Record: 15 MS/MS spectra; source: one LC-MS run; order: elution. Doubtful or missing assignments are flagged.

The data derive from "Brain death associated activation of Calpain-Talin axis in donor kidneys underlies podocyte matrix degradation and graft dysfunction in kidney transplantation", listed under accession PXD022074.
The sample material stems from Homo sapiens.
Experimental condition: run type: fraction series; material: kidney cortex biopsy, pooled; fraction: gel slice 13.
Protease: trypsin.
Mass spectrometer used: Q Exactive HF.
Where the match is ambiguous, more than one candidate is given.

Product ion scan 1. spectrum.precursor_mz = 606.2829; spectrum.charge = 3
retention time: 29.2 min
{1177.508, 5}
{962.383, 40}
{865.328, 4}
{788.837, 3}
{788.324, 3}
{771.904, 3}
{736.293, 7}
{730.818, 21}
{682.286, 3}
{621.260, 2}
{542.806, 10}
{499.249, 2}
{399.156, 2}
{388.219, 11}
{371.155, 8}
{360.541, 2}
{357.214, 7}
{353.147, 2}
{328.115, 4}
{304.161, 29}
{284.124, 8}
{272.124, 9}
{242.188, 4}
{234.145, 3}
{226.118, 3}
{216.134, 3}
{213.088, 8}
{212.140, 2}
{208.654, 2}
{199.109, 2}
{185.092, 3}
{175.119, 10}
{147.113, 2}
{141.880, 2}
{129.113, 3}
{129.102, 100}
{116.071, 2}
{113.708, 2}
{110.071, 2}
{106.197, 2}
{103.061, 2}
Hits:
#1 IKDPDASKPEDW[Oxidation]DER: 75%
Fragment assignments: 129.113: immonium R | 175.119: y1 | 242.188: b2 | 284.124: int(PDA) | 304.161: y2 | 328.115: int(DPD) | 357.214: b3 | 371.155: int(PDAS) | 499.249: int(PDASK) | 621.260: y4 | 682.286: y11++ | 730.818: y12++ | 736.293: y5 | 788.324: y13++ | 865.328: y6 | 962.383: y7 | 1177.508: y9

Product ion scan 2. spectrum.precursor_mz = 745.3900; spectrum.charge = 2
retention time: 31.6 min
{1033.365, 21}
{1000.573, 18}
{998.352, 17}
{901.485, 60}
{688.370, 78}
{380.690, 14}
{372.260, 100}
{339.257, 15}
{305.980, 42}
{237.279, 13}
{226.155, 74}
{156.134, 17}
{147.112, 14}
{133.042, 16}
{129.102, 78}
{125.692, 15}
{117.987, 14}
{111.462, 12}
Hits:
#1 LGGTC[Carbamidomethyl]VNVGC[Carbamidomethyl]VPKK at M+1: 90%
Fragment assignments: 129.102: y1-H2O | 133.042: immonium C(cam) | 147.112: y1 | 226.155: int(PK) | 372.260: y3 | 688.370: y6 | 901.485: y8 | 1000.573: y9

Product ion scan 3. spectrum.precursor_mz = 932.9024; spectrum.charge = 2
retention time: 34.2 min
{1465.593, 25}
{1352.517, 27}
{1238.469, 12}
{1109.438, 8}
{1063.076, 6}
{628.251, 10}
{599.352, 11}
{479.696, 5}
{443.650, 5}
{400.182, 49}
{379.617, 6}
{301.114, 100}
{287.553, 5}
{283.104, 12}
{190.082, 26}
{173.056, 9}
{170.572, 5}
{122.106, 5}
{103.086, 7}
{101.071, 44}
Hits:
#1 DGQVINETS[Formyl]QHHDDLE: 30%
#2 DGQVINET[Formyl]SQHHDDLE: 10%
Positional isomers that this scan does not fully resolve.
Fragment assignments (first sequence): 101.071: immonium Q | 173.056: b2 | 283.104: b3-H2O | 301.114: b3 | 400.182: b4 | 628.251: y5 | 1109.438: y9 | 1238.469: y10 | 1352.517: y11 | 1465.593: y12

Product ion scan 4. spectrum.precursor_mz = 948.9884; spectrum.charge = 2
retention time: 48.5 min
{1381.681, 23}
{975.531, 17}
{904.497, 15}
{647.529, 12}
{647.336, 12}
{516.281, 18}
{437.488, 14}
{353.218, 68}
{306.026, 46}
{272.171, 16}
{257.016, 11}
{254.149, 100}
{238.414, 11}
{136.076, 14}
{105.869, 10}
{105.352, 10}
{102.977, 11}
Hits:
#1 [Delta:H(2)C(2)]-INVYYNEAAGNKYVPR: 40%
Fragment assignments: 136.076: immonium Y | 254.149: b2 | 272.171: y2 | 353.218: b3 | 516.281: b4 | 904.497: y8 | 975.531: y9 | 1381.681: y12

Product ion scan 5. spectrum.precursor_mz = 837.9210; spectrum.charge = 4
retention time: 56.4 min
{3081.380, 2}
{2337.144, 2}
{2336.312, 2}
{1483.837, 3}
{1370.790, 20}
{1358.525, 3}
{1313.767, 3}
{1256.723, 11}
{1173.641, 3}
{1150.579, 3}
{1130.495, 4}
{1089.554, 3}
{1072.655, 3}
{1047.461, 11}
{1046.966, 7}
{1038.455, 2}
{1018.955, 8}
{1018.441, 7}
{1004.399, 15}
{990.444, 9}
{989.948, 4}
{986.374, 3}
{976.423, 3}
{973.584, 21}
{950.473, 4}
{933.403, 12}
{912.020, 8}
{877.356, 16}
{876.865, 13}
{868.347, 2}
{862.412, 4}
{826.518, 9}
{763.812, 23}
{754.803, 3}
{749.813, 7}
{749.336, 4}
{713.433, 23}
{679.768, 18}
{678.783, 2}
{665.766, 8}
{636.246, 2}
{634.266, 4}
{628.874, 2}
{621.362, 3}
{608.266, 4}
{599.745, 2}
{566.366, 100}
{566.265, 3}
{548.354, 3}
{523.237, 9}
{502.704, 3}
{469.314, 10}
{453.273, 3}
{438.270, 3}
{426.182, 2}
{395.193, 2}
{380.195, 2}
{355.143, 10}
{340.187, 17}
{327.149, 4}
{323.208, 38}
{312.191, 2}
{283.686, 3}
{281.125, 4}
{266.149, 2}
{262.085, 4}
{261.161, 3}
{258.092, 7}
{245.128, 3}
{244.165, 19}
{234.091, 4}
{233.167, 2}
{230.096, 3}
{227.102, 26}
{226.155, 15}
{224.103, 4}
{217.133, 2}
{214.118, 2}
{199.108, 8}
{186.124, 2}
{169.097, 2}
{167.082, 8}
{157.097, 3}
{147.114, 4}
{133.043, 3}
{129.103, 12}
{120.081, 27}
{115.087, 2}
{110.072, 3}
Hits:
#1 SC[Propionamide]DKTHTC[Carbamidomethyl]PPC[Carbamidomethyl]PAPELLGGPSVFLFPPKPK: 75%
Fragment assignments: 110.072: immonium H | 120.081: immonium F | 129.103: y1-H2O | 133.043: immonium C(cam) | 147.114: y1 | 169.097: int(PA) | 199.108: int(PE-CO) | 217.133: int(FP-CO) | 226.155: y2-H2O | 227.102: int(PE) | 230.096: int(C[Carbamidomethyl]P-CO) | 233.167: int(FL-CO) | 234.091: a2 | 244.165: y2 | 245.128: int(FP) | 258.092: int(C[Carbamidomethyl]P) | 261.161: int(FL) | 262.085: b2 | 266.149: int(PAP) | 283.686: y5++ | 323.208: int(PPK) | 340.187: int(PEL) | 355.143: int(C[Carbamidomethyl]PP) | 395.193: int(PAPE) | 426.182: int(PC[Carbamidomethyl]PA) | 453.273: int(PELL) | 469.314: y4 | 502.704: b8++ | 566.366: y5 | 599.745: b10++ | 621.362: int(PAPELL) | 628.874: y11++ | 679.768: b11++ | 713.433: y6 | 754.803: b13-H2O++ | 763.812: b13++ | 826.518: y7 | 868.347: b15-NH3++ | 876.865: b15++ | 912.020: y17++ | 933.403: b16++ | 973.584: y8 | 986.374: b8-H2O | 989.948: b17++ | 1004.399: b8 | 1018.441: b18++ | 1038.455: b19-NH3++ | 1046.966: b19++ | 1047.461: b19++ M+1 | 1072.655: y9 | 1130.495: b21-NH3++ | 1256.723: y11 | 1313.767: y12 | 1358.525: b11 | 1370.790: y13

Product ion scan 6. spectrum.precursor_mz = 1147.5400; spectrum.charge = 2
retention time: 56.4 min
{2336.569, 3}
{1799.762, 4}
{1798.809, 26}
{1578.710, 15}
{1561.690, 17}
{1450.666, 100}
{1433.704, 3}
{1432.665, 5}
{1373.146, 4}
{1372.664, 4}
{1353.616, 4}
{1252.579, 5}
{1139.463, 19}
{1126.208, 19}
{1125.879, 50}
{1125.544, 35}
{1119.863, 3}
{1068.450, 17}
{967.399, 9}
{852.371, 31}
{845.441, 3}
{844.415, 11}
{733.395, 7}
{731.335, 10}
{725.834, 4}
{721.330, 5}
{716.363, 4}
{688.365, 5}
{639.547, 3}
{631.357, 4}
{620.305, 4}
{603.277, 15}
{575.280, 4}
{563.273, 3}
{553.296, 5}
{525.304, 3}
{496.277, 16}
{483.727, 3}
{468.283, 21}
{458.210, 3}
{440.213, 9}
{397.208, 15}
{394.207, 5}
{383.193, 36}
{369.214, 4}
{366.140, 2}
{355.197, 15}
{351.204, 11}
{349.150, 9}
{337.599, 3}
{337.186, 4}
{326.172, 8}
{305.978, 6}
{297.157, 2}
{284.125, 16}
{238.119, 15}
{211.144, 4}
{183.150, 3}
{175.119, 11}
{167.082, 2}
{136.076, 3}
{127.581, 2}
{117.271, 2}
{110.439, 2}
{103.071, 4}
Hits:
#1 IPS[Formyl]AVGYQPTLATDMGTMQER: 45%
#2 [Formyl]-IPSAVGYQPTLATDMGTMQER: 40%
Positional isomers that this scan does not fully resolve.
Fragment assignments (first sequence): 136.076: immonium Y | 175.119: y1 | 183.150: a2 | 211.144: b2 | 284.125: int(PS[Formyl]A) | 326.172: b3 | 349.150: int(GYQ) | 369.214: a4 | 383.193: int(PS[Formyl]AV) | 397.208: b4 | 440.213: int(PS[Formyl]AVG) | 468.283: a5 | 496.277: b5 | 525.304: a6 | 553.296: b6 | 603.277: int(PS[Formyl]AVGY) | 688.365: a7 | 716.363: b7 | 721.330: y6 | 725.834: y13++ | 844.415: b8 | 852.371: y7 | 967.399: y8 | 1068.450: y9 | 1353.616: y12 | 1432.665: y13-H2O | 1450.666: y13 | 1561.690: y14-NH3 | 1798.809: y16

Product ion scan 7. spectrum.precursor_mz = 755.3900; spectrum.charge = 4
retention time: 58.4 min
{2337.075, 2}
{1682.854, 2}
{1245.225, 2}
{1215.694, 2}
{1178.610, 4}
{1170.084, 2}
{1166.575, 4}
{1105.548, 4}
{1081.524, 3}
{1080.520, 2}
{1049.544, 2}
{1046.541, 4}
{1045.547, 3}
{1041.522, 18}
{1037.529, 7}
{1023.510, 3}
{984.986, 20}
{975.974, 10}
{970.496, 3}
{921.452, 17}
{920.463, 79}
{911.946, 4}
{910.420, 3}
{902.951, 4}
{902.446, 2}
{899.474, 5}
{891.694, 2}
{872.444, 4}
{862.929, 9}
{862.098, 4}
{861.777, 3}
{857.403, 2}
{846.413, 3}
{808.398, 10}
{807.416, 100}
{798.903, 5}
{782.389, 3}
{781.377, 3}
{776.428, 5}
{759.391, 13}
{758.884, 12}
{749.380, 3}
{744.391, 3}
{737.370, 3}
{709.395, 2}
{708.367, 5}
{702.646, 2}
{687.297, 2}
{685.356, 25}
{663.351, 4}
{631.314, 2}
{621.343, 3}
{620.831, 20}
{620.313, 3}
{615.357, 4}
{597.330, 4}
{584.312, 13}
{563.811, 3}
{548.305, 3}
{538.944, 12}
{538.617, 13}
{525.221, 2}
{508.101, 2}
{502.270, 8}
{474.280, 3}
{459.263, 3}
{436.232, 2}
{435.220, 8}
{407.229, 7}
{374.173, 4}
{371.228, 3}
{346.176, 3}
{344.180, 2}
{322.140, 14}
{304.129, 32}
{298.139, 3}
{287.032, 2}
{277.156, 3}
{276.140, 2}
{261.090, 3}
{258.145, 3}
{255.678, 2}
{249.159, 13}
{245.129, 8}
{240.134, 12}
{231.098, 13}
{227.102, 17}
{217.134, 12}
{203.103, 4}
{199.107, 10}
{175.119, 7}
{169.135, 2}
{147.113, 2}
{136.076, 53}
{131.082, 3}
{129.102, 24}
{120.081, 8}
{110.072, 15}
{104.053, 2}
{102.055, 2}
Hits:
#1 ASYILMEKIEPEPFENC[Carbamidomethyl]LLRPGSPAR at M+1: 99%
Fragment assignments: 102.055: immonium E | 104.053: immonium M | 120.081: immonium F | 131.082: a2 | 136.076: immonium Y | 175.119: y1 | 199.107: int(EP-CO) | 217.134: int(PF-CO) | 227.102: int(EP) | 240.134: int(EK-H2O) | 245.129: int(PF) | 249.159: int(YI-CO) | 258.145: int(EK) | 261.090: int(ME) | 277.156: int(YI) | 304.129: b3-H2O | 322.140: b3 | 371.228: int(EKI) | 374.173: int(LME) | 407.229: a4 | 435.220: b4 | 502.270: int(LMEK) | 538.617: y14+++ | 548.305: b5 | 563.811: y10++ | 584.312: y6 | 620.831: y11++ | 685.356: y12++ | 737.370: y19+++ | 758.884: y13++ | 759.391: y13++ M+1 | 798.903: y14-NH3++ | 807.416: y14++ | 808.398: b7 | 861.777: y22+++ | 862.929: y15-H2O++ | 899.474: y23+++ | 911.946: y16-NH3++ | 920.463: y16++ | 975.974: y17-H2O++ | 984.986: y17++ | 1041.522: y18++ | 1170.084: y20++ | 1178.610: b10

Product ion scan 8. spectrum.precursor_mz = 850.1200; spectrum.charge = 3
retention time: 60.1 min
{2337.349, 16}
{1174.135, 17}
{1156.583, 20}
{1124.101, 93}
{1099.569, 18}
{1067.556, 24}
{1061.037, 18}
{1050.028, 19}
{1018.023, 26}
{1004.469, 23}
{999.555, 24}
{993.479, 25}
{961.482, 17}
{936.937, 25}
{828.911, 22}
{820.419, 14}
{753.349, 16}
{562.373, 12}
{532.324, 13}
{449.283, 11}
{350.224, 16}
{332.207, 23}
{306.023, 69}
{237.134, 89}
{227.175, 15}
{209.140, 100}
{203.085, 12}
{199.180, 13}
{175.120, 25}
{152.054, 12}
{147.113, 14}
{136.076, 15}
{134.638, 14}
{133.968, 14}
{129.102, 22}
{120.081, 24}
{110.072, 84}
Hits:
#1 HVLVILTDM[Oxidation]SSYAEALREVSAAR at M+1: 90%
Fragment assignments: 110.072: immonium H | 136.076: immonium Y | 175.120: y1 | 199.180: int(IL-CO) | 209.140: a2 | 227.175: int(IL) | 237.134: b2 | 332.207: b3-H2O | 350.224: b3 | 449.283: b4 | 562.373: b5 | 828.911: y15++ | 936.937: y17++ | 961.482: y18-CH4SO++ | 993.479: y18++ | 1018.023: y19-CH4SO++ | 1050.028: y19++ | 1067.556: y20-CH4SO++ | 1099.569: y20++

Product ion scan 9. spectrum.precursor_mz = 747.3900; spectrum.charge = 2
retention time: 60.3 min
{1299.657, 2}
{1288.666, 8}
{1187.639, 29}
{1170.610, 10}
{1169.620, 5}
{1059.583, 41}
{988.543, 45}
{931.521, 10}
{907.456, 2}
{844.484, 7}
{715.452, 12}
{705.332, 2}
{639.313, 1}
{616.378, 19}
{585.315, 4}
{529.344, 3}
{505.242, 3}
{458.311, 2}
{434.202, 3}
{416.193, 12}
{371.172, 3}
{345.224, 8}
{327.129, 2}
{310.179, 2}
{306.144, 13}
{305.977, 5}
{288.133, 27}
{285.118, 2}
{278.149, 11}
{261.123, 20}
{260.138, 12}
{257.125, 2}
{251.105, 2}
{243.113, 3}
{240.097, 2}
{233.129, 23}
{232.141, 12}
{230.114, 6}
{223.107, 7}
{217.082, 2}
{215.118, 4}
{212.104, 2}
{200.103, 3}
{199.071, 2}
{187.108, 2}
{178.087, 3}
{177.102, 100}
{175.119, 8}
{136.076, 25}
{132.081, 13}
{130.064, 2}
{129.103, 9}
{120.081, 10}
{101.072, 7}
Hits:
#1 AYAQQLTEWARR at M+1: 50%
Fragment assignments: 101.072: immonium Q | 136.076: immonium Y | 175.119: y1 | 278.149: a3 | 288.133: b3-H2O | 306.144: b3 | 416.193: b4-H2O | 434.202: b4 | 585.315: y9-H2O++ | 931.521: y7 | 1059.583: y8 | 1169.620: y9-H2O | 1170.610: y9-NH3 | 1187.639: y9

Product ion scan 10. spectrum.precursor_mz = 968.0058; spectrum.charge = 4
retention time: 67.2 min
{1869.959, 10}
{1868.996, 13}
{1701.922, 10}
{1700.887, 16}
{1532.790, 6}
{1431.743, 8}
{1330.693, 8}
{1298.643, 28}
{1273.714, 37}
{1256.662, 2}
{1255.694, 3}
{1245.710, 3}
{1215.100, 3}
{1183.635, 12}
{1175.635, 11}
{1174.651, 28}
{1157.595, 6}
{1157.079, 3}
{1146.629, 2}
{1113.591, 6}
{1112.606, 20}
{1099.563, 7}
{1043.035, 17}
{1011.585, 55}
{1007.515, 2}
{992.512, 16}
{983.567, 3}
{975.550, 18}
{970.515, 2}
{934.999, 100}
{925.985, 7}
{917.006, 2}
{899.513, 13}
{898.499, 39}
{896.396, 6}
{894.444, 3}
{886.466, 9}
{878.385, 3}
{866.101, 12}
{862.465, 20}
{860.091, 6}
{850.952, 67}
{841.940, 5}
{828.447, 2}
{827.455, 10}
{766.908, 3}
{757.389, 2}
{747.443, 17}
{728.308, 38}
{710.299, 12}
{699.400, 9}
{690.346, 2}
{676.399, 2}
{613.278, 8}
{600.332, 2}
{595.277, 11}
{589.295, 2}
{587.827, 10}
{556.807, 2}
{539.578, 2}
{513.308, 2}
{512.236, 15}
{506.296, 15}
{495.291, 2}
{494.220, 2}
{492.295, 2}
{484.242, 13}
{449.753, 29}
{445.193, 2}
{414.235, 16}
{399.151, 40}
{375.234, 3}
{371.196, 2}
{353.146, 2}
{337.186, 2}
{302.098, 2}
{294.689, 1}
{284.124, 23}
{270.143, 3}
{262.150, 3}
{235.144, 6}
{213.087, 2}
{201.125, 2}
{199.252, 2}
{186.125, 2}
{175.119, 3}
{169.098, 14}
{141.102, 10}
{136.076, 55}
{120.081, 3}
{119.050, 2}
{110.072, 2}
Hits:
#1 [Delta:H(2)C(2)]-KGSITSVQAIYVPADDLTDPAPATTFAHLDATTVLSR: 25%
Fragment assignments: 110.072: immonium H | 120.081: immonium F | 136.076: immonium Y | 141.102: int(PA-CO) | 169.098: int(PA) | 175.119: y1 | 201.125: int(SI) | 213.087: int(DP) | 262.150: y2 | 270.143: int(PAT) | 284.124: int(PAD) | 302.098: int(ADD) | 337.186: int(PAPA) | 375.234: y3 | 399.151: int(PADD) | 414.235: b8++ | 445.193: int(DDLT) | 449.753: b9++ | 495.291: b5-H2O | 506.296: b10++ | 512.236: int(PADDL) | 513.308: b5 | 556.807: y10++ | 587.827: b11++ | 589.295: int(PATTFA) | 600.332: b6 | 676.399: y6 | 699.400: b7 | 747.443: y7 | 766.908: y14++ | 827.455: b8 | 841.940: y16-H2O++ | 850.952: y16++ | 862.465: y8 | 866.101: y25+++ | 886.466: y17++ | 898.499: b9 | 925.985: y18-H2O++ | 934.999: y18++ | 975.550: y9 | 992.512: y19++ | 1011.585: b10 | 1043.035: y20++ | 1099.563: y21++ | 1112.606: y10 | 1157.079: y22++ | 1174.651: b11 | 1183.635: y11 | 1255.694: b12-H2O | 1273.714: b12 | 1298.643: y25++ | 1330.693: y12 | 1431.743: y13 | 1532.790: y14 | 1700.887: y16 | 1868.996: y18

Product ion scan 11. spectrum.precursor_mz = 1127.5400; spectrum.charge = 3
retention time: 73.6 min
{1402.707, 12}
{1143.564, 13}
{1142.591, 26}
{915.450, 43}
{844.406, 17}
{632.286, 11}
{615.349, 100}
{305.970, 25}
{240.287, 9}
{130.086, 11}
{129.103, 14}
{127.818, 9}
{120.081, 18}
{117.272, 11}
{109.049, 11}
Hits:
#1 FFKSDFEQNGTMGNVC[Carbamidomethyl]LFLNLANDPTIER at M+3: 30%
#2 FFKSDFEQN[Deamidated]GTMGNVC[Carbamidomethyl]LFLNLANDPTIER at M+2: 20%
The 1 Da shift has two readings: isotope or deamidation.
Fragment assignments (first sequence): 120.081: immonium F | 615.349: y5 | 844.406: y7 | 915.450: y8 | 1142.591: y10 | 1402.707: y12

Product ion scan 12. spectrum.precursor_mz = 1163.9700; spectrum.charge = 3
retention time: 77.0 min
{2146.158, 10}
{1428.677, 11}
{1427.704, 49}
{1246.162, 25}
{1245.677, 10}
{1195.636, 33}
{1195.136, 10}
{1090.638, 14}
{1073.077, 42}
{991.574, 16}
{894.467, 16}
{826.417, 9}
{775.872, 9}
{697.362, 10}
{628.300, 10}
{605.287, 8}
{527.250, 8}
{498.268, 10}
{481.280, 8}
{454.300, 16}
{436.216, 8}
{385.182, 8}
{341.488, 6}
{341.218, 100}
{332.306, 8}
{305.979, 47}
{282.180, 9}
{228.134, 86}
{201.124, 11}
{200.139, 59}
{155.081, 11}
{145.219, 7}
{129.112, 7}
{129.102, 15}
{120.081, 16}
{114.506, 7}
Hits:
#1 NILIATGSEVTPFPGITIDEDTIVSSTGALSLKK at M+2: 60%
Fragment assignments: 120.081: immonium F | 129.102: y1-H2O | 155.081: int(PG) | 200.139: a2 | 201.124: int(VT) | 228.134: b2 | 341.218: b3 | 454.300: b4 | 991.574: y10 | 1073.077: y21++ | 1090.638: y11 | 1195.136: y23++ | 1195.636: y23++ M+1 | 1245.677: y24++

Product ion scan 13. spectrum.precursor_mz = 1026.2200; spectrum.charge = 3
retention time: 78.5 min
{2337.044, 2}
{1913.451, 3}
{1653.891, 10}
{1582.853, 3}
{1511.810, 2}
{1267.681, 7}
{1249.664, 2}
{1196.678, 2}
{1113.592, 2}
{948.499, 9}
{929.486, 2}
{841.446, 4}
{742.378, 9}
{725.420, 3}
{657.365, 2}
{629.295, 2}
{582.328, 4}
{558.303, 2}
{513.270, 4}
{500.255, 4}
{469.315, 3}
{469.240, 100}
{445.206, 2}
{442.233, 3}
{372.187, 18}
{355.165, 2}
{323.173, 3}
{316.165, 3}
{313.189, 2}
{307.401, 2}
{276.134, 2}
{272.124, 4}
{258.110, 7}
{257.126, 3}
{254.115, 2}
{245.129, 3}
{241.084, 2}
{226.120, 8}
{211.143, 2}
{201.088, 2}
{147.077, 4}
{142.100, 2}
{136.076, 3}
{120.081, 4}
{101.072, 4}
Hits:
#1 ALQEALVLSDRAPFAAPSPFAELVLPPQQ at M+1: 90%
Fragment assignments: 101.072: immonium Q | 120.081: immonium F | 147.077: y1 | 201.088: int(EA) | 211.143: int(LP) | 226.120: int(PQ) | 245.129: int(PF) | 257.126: y2-H2O | 258.110: y2-NH3 | 313.189: b3 | 316.165: int(APF) | 323.173: int(PPQ) | 355.165: y3-NH3 | 372.187: y3 | 442.233: b4 | 445.206: int(PFAE) | 469.240: y4 | 500.255: int(PSPFA) | 513.270: b5 | 582.328: y5 | 629.295: int(PSPFAE) | 657.365: int(PFAELV) | 725.420: b7 | 1196.678: b11 | 1267.681: b12 | 1511.810: b14 | 1582.853: b15 | 1653.891: b16

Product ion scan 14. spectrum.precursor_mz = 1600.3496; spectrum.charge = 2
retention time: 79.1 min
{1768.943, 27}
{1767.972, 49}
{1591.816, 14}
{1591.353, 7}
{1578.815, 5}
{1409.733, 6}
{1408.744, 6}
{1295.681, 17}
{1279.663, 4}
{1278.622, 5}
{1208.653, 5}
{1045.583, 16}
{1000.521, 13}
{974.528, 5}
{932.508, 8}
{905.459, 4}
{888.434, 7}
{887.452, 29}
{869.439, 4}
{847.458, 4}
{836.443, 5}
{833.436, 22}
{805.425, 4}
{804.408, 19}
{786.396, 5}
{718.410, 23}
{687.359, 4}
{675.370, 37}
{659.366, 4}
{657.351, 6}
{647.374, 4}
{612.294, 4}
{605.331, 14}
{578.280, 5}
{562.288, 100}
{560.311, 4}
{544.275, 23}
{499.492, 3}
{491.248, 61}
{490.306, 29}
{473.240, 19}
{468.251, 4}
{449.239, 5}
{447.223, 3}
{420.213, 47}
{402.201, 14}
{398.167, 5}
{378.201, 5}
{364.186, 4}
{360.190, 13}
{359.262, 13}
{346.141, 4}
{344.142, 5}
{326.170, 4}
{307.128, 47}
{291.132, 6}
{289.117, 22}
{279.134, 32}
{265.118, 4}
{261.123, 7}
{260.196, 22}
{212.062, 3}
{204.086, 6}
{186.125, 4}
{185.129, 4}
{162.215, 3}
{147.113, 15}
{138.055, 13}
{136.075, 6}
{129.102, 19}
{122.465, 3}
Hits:
#1 [Acetyl]-TYLAALETLDNGKPYVISYLVDLDMVLK: 90%
Fragment assignments: 129.102: y1-H2O | 136.075: immonium Y | 147.113: y1 | 185.129: int(LA) | 186.125: int(GK) | 260.196: y2 | 261.123: int(PY) | 279.134: a2 | 289.117: b2-H2O | 307.128: b2 | 344.142: int(DLD) | 346.141: int(DMV) | 359.262: y3 | 360.190: int(PYV) | 364.186: int(ISY) | 402.201: b3-H2O | 420.213: b3 | 473.240: b4-H2O | 490.306: y4 | 491.248: b4 | 544.275: b5-H2O | 562.288: b5 | 605.331: y5 | 647.374: a6 | 657.351: b6-H2O | 675.370: b6 | 718.410: y6 | 786.396: b7-H2O | 804.408: b7 | 833.436: y7 | 887.452: b8-H2O | 905.459: b8 | 932.508: y8 | 1000.521: b9-H2O | 1045.583: y9 | 1208.653: y10 | 1295.681: y11 | 1591.353: prec-H2O++ | 1591.816: prec-NH3++ | 1767.972: y15

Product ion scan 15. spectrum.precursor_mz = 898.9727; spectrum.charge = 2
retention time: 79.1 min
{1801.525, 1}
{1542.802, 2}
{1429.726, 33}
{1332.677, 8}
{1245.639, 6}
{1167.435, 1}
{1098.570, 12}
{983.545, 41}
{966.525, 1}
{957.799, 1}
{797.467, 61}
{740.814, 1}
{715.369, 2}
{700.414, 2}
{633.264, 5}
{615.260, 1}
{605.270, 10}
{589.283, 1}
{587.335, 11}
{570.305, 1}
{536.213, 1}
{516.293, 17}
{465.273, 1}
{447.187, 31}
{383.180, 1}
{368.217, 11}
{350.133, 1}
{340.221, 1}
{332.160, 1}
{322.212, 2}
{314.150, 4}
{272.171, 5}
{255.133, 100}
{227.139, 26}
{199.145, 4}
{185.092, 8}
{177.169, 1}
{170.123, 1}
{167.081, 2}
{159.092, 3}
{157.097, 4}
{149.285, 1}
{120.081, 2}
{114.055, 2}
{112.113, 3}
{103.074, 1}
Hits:
#1 [Delta:H(2)C(2)]-IDIPSFDWPIAPFPR: 85%
Fragment assignments: 112.113: a1 | 120.081: immonium F | 157.097: int(PS-CO) | 159.092: immonium W | 167.081: int(PS-H2O) | 185.092: int(PS) | 227.139: a2 | 255.133: b2 | 272.171: y2 | 314.150: int(PSF-H2O) | 332.160: int(PSF) | 340.221: a3 | 350.133: int(SFD) | 368.217: b3 | 447.187: int(PSFD) | 465.273: b4 | 516.293: y4 | 536.213: int(SFDW) | 570.305: y5-NH3 | 587.335: y5 | 633.264: int(PSFDW) | 700.414: y6 | 715.369: y12++ | 797.467: y7 | 966.525: y8-NH3 | 983.545: y8 | 1098.570: y9 | 1245.639: y10 | 1332.677: y11 | 1429.726: y12 | 1542.802: y13